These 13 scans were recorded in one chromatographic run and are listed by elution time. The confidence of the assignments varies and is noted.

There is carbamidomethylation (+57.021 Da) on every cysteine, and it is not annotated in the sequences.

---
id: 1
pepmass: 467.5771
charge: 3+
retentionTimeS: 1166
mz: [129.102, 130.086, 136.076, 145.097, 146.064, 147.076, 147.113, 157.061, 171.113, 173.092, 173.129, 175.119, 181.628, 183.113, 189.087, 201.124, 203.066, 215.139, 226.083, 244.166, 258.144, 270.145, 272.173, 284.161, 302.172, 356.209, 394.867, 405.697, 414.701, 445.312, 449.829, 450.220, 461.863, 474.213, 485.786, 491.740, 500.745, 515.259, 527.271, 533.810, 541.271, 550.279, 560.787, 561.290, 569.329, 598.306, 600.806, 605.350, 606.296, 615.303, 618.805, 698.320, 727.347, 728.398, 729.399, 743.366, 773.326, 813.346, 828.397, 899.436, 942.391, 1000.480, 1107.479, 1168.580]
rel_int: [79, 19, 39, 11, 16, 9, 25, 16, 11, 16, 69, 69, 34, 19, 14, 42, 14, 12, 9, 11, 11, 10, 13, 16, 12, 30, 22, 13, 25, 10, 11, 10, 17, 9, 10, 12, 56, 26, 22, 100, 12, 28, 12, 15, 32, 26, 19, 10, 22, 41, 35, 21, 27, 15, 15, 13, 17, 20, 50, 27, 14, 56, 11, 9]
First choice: LSTVTATEANHTR
Match confidence: 0.99
Other candidates: none found
Bonds covered: 9 of 12
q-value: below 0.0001
Protein's organism: Cricetulus griseus
Residues whose order the peaks leave open: L1-S2, N10-T12
Marked peaks:
| m/z | ion |
|---|---|
| 145.097 | int(TA-CO) |
| 173.092 | int(TA) |
| 173.129 | a2 |
| 175.119 | y1 |
| 183.113 | b2-H2O |
| 189.087 | int(ST) |
| 201.124 | b2 |
| 284.161 | b3-H2O |
| 302.172 | b3 |
| 405.697 | y7-H2O++ |
| 414.701 | y7++ |
| 450.220 | y8++ |
| 491.740 | y9-H2O++ |
| 500.745 | y9++ |
| 527.271 | y4 |
| 541.271 | y10-H2O++ |
| 550.279 | y10++ |
| 598.306 | y5 |
| 600.806 | y11++ |
| 727.347 | y6 |
| 828.397 | y7 |
| 899.436 | y8 |
| 1000.480 | y9 |

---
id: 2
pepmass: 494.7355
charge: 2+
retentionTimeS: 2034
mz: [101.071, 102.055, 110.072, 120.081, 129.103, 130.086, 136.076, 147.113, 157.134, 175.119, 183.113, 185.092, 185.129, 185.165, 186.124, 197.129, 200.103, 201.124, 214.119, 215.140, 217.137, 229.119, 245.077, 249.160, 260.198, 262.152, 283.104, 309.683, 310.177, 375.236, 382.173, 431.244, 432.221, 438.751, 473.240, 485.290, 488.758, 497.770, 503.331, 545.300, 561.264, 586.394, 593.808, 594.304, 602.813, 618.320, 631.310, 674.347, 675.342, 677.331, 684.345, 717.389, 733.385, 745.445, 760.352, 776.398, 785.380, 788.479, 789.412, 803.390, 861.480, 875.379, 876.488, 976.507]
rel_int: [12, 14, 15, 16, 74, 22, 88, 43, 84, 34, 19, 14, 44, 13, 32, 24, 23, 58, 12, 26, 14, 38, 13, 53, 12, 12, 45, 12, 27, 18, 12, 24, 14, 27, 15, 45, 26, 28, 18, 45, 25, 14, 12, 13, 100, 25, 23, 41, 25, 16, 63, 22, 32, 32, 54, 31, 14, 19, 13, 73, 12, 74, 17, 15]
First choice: LDESAYYK
Match confidence: 0.99
Other candidates: none found
Bonds covered: 6 of 7
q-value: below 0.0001
Protein's organism: Cricetulus griseus
Residues whose order the peaks leave open: S4-A5
Marked peaks:
| m/z | ion |
|---|---|
| 102.055 | imm E |
| 129.103 | y1-H2O |
| 130.086 | y1-NH3 |
| 136.076 | imm Y |
| 147.113 | y1 |
| 201.124 | a2 |
| 229.119 | b2 |
| 310.177 | y2 |
| 473.240 | y3 |
| 631.310 | y5 |
| 760.352 | y6 |
| 875.379 | y7 |

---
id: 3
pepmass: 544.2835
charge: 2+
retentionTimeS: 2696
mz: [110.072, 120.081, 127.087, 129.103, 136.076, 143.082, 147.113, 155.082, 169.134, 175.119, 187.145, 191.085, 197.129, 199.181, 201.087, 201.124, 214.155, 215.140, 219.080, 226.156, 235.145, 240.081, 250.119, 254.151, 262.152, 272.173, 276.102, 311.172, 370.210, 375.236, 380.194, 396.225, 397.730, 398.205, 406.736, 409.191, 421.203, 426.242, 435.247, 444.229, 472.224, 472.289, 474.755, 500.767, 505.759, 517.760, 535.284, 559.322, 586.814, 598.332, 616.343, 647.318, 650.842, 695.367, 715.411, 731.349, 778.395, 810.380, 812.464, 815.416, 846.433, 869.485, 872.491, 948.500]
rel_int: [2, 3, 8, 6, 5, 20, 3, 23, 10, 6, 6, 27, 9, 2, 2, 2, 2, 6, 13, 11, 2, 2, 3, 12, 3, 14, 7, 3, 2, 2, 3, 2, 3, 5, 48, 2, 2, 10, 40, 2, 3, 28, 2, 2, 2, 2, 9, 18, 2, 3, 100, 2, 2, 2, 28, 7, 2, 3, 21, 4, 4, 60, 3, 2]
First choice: AM(ox)GPVKESPR
Match confidence: 0.70
Other candidates: AGM(ox)PVKESPR, probability 0.05; anything else, probability 0.25
The order of two neighbouring residues is in doubt.
Marked peaks (top candidate):
| m/z | ion |
|---|---|
| 155.082 | b2-CH4SO |
| 169.134 | int(PV-CO) |
| 175.119 | y1 |
| 191.085 | a2 |
| 197.129 | int(PV) |
| 219.080 | b2 |
| 254.151 | int(GPV) |
| 272.173 | y2 |
| 276.102 | b3 |
| 397.730 | y7-H2O++ |
| 406.736 | y7++ |
| 426.242 | y8-H2O++ |
| 435.247 | y8++ |
| 444.229 | a5 |
| 472.224 | b5 |
| 598.332 | y5-H2O |
| 616.343 | y5 |
| 715.411 | y6 |
| 812.464 | y7 |
| 869.485 | y8 |

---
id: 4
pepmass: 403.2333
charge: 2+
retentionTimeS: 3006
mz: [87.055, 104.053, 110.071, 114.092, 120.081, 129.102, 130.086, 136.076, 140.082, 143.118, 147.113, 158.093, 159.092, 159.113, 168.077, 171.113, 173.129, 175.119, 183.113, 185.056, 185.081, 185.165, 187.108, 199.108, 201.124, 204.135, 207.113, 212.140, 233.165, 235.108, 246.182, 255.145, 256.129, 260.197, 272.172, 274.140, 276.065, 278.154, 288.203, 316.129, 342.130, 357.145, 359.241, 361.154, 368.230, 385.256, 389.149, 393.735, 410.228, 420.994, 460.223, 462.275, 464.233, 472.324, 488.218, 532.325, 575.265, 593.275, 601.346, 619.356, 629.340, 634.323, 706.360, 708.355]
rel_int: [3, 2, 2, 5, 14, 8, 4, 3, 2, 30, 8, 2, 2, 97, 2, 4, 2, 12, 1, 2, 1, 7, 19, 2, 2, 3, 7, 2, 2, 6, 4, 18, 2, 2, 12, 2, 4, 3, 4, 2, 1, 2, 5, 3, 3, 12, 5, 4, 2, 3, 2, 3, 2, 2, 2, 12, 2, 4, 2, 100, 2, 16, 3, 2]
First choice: SVSFLPR
Match confidence: 0.99
Other candidates: none found
Bonds covered: 5 of 6
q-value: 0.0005
Residues whose order the peaks leave open: S1-V2
Marked peaks:
| m/z | ion |
|---|---|
| 120.081 | imm F |
| 158.093 | y1-NH3 |
| 159.113 | a2 |
| 175.119 | y1 |
| 187.108 | b2 |
| 207.113 | int(SF-CO) |
| 235.108 | int(SF) |
| 255.145 | y2-NH3 |
| 256.129 | b3-H2O |
| 272.172 | y2 |
| 274.140 | b3 |
| 368.230 | y3-NH3 |
| 385.256 | y3 |
| 532.325 | y4 |
| 601.346 | y5-H2O |
| 619.356 | y5 |

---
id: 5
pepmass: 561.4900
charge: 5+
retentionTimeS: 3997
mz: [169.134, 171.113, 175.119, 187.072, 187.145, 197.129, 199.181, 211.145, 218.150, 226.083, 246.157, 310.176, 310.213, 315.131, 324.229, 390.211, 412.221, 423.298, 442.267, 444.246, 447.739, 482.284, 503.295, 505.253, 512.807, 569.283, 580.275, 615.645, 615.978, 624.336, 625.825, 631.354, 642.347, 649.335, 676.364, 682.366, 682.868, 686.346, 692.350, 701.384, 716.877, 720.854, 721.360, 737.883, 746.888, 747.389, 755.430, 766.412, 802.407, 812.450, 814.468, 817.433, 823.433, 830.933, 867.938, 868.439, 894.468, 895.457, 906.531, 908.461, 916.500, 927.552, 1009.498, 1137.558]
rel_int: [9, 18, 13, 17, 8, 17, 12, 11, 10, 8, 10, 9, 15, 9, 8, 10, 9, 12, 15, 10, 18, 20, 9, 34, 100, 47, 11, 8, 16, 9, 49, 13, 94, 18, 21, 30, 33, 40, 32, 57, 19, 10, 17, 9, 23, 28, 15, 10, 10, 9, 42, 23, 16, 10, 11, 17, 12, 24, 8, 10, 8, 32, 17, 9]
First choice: KEIAAELGEQNQELIQDAFGHHVAR
Match confidence: 0.99
Other candidates: none found
Bonds covered: 17 of 24
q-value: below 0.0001
Residues whose order the peaks leave open: K1-A4, A5-E6, E9-Q10, N11-Q12, H22-V23
Marked peaks:
| m/z | ion |
|---|---|
| 171.113 | int(LG) |
| 175.119 | y1 |
| 187.072 | int(GE) |
| 246.157 | y2 |
| 310.176 | y5++ |
| 315.131 | int(GEQ) |
| 412.221 | y7++ |
| 442.267 | b4 |
| 447.739 | y8++ |
| 482.284 | y4 |
| 505.253 | y9++ |
| 569.283 | y10++ |
| 624.336 | b6-H2O |
| 625.825 | y11++ |
| 642.347 | b6 |
| 676.364 | y6 |
| 682.366 | y12++ |
| 682.868 | y12++ isotope |
| 720.854 | b13++ |
| 721.360 | y19+++ |
| 737.883 | y13-H2O++ |
| 746.888 | y13++ |
| 747.389 | y13++ isotope |
| 755.430 | b7 |
| 802.407 | y14-NH3++ |
| 812.450 | b8 |
| 823.433 | y7 |
| 867.938 | y15++ |
| 868.439 | y15++ isotope |
| 894.468 | y8 |
| 1009.498 | y9 |
| 1137.558 | y10 |

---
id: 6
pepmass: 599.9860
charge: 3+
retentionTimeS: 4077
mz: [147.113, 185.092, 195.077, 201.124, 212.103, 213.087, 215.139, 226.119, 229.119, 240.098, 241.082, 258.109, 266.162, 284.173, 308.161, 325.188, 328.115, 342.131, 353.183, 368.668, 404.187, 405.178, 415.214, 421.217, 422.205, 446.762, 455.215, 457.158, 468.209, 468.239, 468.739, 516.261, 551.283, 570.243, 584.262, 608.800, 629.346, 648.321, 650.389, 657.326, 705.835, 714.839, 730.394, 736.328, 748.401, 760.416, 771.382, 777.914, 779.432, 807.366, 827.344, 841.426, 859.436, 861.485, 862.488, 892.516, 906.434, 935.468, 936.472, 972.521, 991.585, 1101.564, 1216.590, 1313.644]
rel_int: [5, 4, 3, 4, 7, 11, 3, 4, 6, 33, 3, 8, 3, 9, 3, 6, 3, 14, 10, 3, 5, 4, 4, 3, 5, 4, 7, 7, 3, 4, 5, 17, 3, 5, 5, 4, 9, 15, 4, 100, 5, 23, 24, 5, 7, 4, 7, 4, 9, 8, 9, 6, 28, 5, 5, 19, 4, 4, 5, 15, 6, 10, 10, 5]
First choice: DKSYQNAVLEDIFKK
Match confidence: 0.90
Other candidates: none found
Bonds covered: 7 of 14
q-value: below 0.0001
Residues whose order the peaks leave open: D1-K2, S3-N6, D11-K14
Marked peaks:
| m/z | ion |
|---|---|
| 147.113 | y1 |
| 226.119 | b2-H2O |
| 368.668 | b6++ |
| 404.187 | b7++ |
| 446.762 | y7++ |
| 650.389 | y5 |
| 736.328 | b6 |
| 777.914 | y13++ |
| 779.432 | y6 |
| 807.366 | b7 |
| 892.516 | y7 |
| 906.434 | b8 |
| 991.585 | y8 |
Probably mixed in: EQLDPDELETITMHK (3+), giving b2 258.109, y2 284.173, y3 415.214, y4 516.261, y5 629.346, y6 730.394, b7 827.344, y7 859.436, y8 972.521, y9 1101.564, y10 1216.590, y11 1313.644

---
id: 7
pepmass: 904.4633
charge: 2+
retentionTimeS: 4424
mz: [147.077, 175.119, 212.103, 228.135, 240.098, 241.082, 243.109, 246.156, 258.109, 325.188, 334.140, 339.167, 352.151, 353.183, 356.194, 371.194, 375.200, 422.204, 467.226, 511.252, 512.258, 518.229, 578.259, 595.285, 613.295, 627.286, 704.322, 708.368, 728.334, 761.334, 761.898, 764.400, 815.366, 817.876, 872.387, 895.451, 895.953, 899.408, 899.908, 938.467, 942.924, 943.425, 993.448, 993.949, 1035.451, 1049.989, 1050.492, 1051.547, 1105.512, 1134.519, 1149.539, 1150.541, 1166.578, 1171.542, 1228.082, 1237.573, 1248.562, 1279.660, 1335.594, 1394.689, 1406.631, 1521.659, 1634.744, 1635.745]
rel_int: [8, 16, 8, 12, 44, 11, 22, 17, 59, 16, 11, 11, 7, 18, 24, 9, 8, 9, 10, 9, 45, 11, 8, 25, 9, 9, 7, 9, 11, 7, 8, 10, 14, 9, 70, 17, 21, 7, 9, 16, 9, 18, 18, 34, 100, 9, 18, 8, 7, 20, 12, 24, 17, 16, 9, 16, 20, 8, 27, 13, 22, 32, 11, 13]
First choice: EGVKDIDISSPEFMIK
Match confidence: 0.90
Other candidates: none found
Bonds covered: 7 of 15
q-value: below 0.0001
Residues whose order the peaks leave open: E1-V3, P11-K16
Marked peaks:
| m/z | ion |
|---|---|
| 511.252 | b5-H2O |
| 761.898 | y13++ |
| 764.400 | y6 |
| 895.451 | prec-H2O++ |
| 895.953 | prec-NH3++ |
| 938.467 | y8 |
| 1051.547 | y9 |
| 1166.578 | y10 |
| 1279.660 | y11 |
| 1394.689 | y12 |
Probably mixed in: EQINQLTSYIDASNVYGSTDHEAR (3+), giving y1 175.119, y2 246.156, b2 258.109, b3 371.194, y3 375.200, y4 512.258, b5 613.295, y5 627.286, y6 728.334, y7 815.366, y8 872.387, y9 1035.451, y10 1134.519, y11 1248.562, y12 1335.594, y13 1406.631, y14 1521.659, y15 1634.744

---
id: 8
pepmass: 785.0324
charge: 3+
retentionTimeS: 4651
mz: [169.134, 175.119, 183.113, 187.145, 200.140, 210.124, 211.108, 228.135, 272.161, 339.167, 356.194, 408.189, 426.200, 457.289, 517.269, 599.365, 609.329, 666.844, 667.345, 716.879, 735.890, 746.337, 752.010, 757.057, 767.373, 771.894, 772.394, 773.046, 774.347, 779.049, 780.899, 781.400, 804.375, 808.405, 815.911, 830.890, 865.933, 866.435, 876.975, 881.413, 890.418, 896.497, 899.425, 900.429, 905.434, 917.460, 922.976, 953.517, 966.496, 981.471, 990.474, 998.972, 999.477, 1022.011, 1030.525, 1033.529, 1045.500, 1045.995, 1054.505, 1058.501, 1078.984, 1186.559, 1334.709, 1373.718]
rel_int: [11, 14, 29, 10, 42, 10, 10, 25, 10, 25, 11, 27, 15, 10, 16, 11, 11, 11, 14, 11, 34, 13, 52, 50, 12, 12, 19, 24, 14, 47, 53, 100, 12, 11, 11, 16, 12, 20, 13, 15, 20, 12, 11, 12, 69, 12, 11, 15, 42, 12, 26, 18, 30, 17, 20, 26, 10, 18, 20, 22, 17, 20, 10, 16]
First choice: VPCNTMFGSQHQMDIAFLEK
Match confidence: 0.60
Other candidates: anything else, probability 0.40
Marked peaks:
| m/z | ion |
|---|---|
| 169.134 | a2 |
| 752.010 | y19+++ |
| 966.496 | y8 |
| 998.972 | y17++ |
| 999.477 | y17++ isotope |
| 1078.984 | y18++ |

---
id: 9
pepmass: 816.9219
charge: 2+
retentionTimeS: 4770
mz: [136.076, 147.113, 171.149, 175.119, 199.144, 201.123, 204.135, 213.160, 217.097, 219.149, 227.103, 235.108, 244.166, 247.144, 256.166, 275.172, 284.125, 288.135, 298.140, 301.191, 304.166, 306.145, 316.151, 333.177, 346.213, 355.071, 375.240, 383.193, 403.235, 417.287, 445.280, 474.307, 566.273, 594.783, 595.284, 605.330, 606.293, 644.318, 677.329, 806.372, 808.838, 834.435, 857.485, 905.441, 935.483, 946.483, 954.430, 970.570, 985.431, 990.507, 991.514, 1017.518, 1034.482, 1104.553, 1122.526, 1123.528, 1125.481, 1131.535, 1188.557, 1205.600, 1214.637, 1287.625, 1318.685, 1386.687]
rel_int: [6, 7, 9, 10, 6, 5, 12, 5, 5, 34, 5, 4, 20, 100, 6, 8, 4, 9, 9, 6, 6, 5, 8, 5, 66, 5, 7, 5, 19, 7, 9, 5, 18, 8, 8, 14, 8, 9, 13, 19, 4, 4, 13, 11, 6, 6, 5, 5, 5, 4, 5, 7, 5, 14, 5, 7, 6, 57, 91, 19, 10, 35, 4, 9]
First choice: VFVVGPEVEACLEGK
Match confidence: 0.99
Other candidates: none found
Bonds covered: 12 of 14
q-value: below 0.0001
Residues whose order the peaks leave open: V1-F2, C11-L12
Marked peaks:
| m/z | ion |
|---|---|
| 147.113 | y1 |
| 171.149 | int(VV-CO) |
| 199.144 | int(VV) |
| 204.135 | y2 |
| 219.149 | a2 |
| 227.103 | int(PE) |
| 247.144 | b2 |
| 256.166 | int(VVG) |
| 284.125 | int(GPE) |
| 316.151 | y3-NH3 |
| 333.177 | y3 |
| 346.213 | b3 |
| 383.193 | int(VGPE) |
| 403.235 | int(FVVG) |
| 417.287 | a4 |
| 445.280 | b4 |
| 566.273 | y10++ |
| 594.783 | y11++ |
| 595.284 | y11++ isotope |
| 606.293 | y5 |
| 644.318 | y12++ |
| 677.329 | y6 |
| 806.372 | y7 |
| 905.441 | y8 |
| 1034.482 | y9 |
| 1131.535 | y10 |
| 1188.557 | y11 |
| 1287.625 | y12 |
| 1386.687 | y13 |

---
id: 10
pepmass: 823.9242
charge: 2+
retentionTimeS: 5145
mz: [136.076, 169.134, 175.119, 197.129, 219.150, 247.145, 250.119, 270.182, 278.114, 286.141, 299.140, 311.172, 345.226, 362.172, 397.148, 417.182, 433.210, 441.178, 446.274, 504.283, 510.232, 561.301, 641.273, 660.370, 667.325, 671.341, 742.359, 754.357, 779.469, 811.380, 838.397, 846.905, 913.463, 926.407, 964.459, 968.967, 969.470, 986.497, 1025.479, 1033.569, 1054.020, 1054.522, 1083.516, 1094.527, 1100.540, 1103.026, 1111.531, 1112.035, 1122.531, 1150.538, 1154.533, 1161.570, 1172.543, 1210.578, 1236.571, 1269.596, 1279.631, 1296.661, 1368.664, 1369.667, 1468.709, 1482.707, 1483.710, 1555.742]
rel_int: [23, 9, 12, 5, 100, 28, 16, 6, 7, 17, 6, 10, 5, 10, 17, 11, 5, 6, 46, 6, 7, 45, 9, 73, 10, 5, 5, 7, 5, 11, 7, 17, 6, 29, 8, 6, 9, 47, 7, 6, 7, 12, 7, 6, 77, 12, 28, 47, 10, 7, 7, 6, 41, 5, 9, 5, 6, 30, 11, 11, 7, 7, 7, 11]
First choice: AVVVQWGPCNFLEK
Match confidence: 0.90
Other candidates: none found
Bonds covered: 4 of 13
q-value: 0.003
Residues whose order the peaks leave open: A1-V3, V4-Q5, G7-N10, F11-K14
Marked peaks:
| m/z | ion |
|---|---|
| 270.182 | b3 |
| 964.459 | y8 |
| 1094.527 | b10-NH3 |
| 1111.531 | b10 |
| 1150.538 | y9 |
| 1482.707 | b13-H2O |
| 1483.710 | b13-NH3 |
Probably mixed in: FVDGLMIHSGDPVNYYVDTAVR (3+), giving y1 175.119, b2 247.145, y3 345.226, b3 362.172, y4 446.274, y5 561.301, y6 660.370, b8 913.463, y8 986.497, y9 1100.540, b11 1172.543, b12 1269.596, y11 1296.661, b13 1368.664, y13 1468.709, y14 1555.742

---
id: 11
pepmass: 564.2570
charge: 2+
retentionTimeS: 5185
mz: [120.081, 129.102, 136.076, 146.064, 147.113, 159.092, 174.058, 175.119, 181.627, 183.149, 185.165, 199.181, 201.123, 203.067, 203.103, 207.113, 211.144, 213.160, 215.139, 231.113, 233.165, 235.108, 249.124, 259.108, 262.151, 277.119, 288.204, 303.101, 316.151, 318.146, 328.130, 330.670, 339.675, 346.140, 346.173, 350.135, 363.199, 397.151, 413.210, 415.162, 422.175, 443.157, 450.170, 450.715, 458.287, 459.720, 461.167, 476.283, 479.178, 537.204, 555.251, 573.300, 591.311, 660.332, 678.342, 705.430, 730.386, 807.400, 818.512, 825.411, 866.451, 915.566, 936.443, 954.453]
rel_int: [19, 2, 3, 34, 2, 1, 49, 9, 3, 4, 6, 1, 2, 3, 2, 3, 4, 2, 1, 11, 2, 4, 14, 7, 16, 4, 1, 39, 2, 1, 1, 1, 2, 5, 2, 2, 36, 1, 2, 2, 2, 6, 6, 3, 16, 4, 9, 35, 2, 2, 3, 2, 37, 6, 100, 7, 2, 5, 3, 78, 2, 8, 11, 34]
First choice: (ac)-MEFSDLTSR
Match confidence: 0.99
Other candidates: none found
Bonds covered: 8 of 8
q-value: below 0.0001
Protein's organism: Cricetulus griseus
Residues whose order the peaks leave open: none
Marked peaks:
| m/z | ion |
|---|---|
| 120.081 | imm F |
| 146.064 | a1 |
| 174.058 | b1 |
| 175.119 | y1 |
| 203.067 | int(SD) |
| 207.113 | int(FS-CO) |
| 215.139 | int(LT) |
| 235.108 | int(FS) |
| 249.124 | int(EF-CO) |
| 259.108 | int(EF-H2O) |
| 262.151 | y2 |
| 277.119 | int(EF) |
| 303.101 | b2 |
| 316.151 | int(SDL) |
| 330.670 | y6-H2O++ |
| 339.675 | y6++ |
| 346.173 | y3-NH3 |
| 350.135 | int(FSD) |
| 363.199 | y3 |
| 413.210 | y7++ |
| 422.175 | a3 |
| 450.170 | b3 |
| 476.283 | y4 |
| 479.178 | int(EFSD) |
| 537.204 | b4 |
| 555.251 | prec-H2O++ |
| 573.300 | y5-H2O |
| 591.311 | y5 |
| 660.332 | y6-H2O |
| 678.342 | y6 |
| 807.400 | y7-H2O |
| 825.411 | y7 |
| 936.443 | y8-H2O |
| 954.453 | y8 |

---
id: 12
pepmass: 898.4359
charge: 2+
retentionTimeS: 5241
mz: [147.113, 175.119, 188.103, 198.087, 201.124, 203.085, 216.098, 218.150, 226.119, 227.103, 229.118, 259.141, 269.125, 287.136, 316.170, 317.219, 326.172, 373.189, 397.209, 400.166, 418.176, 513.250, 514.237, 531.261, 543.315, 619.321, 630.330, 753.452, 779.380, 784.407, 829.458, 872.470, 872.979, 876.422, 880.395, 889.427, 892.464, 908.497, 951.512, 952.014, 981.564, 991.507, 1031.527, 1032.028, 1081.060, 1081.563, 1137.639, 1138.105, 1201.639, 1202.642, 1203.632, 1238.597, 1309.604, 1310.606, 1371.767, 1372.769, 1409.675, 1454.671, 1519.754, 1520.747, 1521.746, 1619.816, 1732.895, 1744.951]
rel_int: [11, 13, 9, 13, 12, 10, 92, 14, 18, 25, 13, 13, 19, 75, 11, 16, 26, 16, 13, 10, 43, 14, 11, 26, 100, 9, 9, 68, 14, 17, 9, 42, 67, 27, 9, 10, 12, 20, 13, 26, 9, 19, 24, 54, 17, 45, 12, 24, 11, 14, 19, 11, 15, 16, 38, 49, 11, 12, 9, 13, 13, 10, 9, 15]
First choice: DLLSECSVISTSLEDK
Match confidence: 0.90
Other candidates: none found
Bonds covered: 6 of 15
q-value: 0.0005
Residues whose order the peaks leave open: D1-L2, S4-E5, C6-V8, S10-D15
Marked peaks:
| m/z | ion |
|---|---|
| 147.113 | y1 |
| 201.124 | a2 |
| 229.118 | b2 |
| 779.380 | y7 |
| 889.427 | prec-H2O++ |
| 892.464 | y8 |
| 1238.597 | y11 |
| 1454.671 | y13 |
Probably mixed in: NTAMLVCSAPQFPHGVIDPIPEVAK (3+), giving b2 216.098, y2 218.150, b3 287.136, y3 317.219, b4 418.176, b5 531.261, y5 543.315, b6 630.330, y7 753.452, y9 981.564, y13 1371.767

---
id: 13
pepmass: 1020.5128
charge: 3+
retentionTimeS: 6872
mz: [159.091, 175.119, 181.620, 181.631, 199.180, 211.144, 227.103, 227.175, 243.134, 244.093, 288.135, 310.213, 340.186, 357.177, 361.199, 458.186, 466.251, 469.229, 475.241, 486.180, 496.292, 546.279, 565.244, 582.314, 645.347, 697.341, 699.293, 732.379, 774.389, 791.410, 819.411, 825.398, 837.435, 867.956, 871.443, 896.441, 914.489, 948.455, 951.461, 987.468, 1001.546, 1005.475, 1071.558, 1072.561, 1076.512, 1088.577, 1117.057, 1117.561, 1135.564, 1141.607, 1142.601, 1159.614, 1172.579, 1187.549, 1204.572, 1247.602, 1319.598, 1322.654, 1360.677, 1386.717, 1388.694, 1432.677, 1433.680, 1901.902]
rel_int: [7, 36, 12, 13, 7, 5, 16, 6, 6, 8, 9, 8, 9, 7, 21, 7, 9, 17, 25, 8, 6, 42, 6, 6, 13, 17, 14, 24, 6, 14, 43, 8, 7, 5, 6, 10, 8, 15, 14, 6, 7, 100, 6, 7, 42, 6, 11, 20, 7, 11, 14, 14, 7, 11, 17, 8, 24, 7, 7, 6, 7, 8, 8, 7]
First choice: LITWYNPLSAPELELDQAGESSVANWR
Match confidence: 0.99
Other candidates: none found
Bonds covered: 18 of 26
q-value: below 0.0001
Residues whose order the peaks leave open: T3-N6, P7-L8, P11-E14
Marked peaks:
| m/z | ion |
|---|---|
| 159.091 | imm W |
| 175.119 | y1 |
| 199.180 | a2 |
| 211.144 | int(PL) |
| 227.103 | int(PE) |
| 227.175 | b2 |
| 243.134 | int(EL) |
| 244.093 | int(DQ) |
| 288.135 | int(TW) |
| 310.213 | b3-H2O |
| 340.186 | int(PEL) |
| 357.177 | int(LDQ) |
| 361.199 | y2 |
| 469.229 | int(PELE) |
| 475.241 | y3 |
| 496.292 | b4-H2O |
| 546.279 | y4 |
| 565.244 | int(TWYN) |
| 582.314 | int(PELEL) |
| 645.347 | y5 |
| 697.341 | int(PELELD) |
| 732.379 | y6 |
| 774.389 | b6-NH3 |
| 791.410 | b6 |
| 819.411 | y7 |
| 871.443 | b7-NH3 |
| 948.455 | y8 |
| 987.468 | y9-H2O |
| 1001.546 | b8 |
| 1005.475 | y9 |
| 1071.558 | b9-NH3 |
| 1072.561 | b9-NH3 isotope |
| 1076.512 | y10 |
| 1088.577 | b9 |
| 1141.607 | b10-H2O |
| 1142.601 | b10-H2O isotope |
| 1159.614 | b10 |
| 1187.549 | y11-NH3 |
| 1204.572 | y11 |
| 1319.598 | y12 |
| 1432.677 | y13 |
| 1433.680 | y13 isotope |

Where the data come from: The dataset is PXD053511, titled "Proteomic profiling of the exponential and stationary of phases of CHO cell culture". Species sampled: Cricetulus griseus. Digestion: trypsin. Instrument = Orbitrap Eclipse; fragmentation = HCD.